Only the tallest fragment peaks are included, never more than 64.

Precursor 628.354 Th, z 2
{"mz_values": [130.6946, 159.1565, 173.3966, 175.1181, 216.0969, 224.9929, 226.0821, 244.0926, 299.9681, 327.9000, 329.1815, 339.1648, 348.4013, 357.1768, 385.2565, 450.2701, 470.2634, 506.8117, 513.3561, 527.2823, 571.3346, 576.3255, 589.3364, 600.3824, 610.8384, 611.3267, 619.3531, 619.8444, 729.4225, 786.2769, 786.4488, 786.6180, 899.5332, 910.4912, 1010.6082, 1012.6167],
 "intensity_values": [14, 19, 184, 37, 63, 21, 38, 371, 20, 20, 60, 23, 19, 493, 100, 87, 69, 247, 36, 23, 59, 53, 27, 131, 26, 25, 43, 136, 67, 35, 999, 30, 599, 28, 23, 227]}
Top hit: NELIGESKPLR (confident, 99%)
Theoretical neutral mass: 1254.6932 Da; Share of listed intensity explained: 88%; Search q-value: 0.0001; Species: Ferrimicrobium acidiphilum; Measured neutral mass: 1254.693 Da; Residues the ladder does not order: P9-L10
Peak labels: y1 = 175.12; y3 = 385.26; y4 = 513.36; y5 = 600.38; y6 = 729.42; y7 = 786.45; y8 = 899.53; y8++ = 450.27; y9 = 1012.62; y9++ = 506.81; y10++ = 571.33; b2 = 244.09; b3 = 357.18; b4 = 470.26; b5 = 527.28; b2-H2O = 226.08; b3-H2O = 339.16; a2 = 216.10; a3 = 329.18; precursor-H2O++ = 619.35; precursor-NH3++ = 619.84

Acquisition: The sample material stems from Ferrimicrobium acidiphilum DSM 19497. Conditions of this sample: run type: fraction series; strain: DSM 19497; material: cells; fraction: basic reverse phase fraction 05. The sample was digested using trypsin. Spectra from Orbitrap Fusion, fragmentation method HCD.